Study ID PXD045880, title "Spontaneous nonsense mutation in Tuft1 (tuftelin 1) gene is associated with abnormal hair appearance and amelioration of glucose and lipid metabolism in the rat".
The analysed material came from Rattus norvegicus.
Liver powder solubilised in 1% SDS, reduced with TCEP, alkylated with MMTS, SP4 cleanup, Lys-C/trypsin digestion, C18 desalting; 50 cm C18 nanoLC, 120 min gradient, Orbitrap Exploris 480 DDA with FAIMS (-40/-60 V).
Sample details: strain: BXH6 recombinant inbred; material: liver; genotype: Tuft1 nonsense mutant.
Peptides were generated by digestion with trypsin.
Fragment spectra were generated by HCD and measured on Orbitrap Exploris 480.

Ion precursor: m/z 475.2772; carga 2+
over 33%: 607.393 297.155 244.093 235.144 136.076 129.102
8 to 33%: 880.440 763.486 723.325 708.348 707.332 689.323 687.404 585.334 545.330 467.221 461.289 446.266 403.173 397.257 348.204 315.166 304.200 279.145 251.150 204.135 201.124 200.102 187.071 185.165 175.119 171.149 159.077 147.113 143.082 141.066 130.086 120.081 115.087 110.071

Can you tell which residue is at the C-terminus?
Lysine, symbol K.

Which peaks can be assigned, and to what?
- 147.113: y1
- 397.257: y3
- 607.393: y5
- 304.200: y5^2
- 763.486: y7
- 187.071: b2
- 244.093: b3
- 129.102: y1-H2O
- 130.086: y1-NH3
- 159.077: a2
- 348.204: int(PIH)
- 461.289: int(PIHL)
- 110.071: imm(H)

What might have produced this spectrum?
ADGVPIHLK
Estimated probability: 99%
Other candidates: -

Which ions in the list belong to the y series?
y1, y3, y5 and y7.

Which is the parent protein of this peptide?
Cytochrome c oxidase subunit 7A2-like, mitochondrial (Cox7a2l_predicted, A6H9M3), residues 115 to 123 (shared; other genes: 1).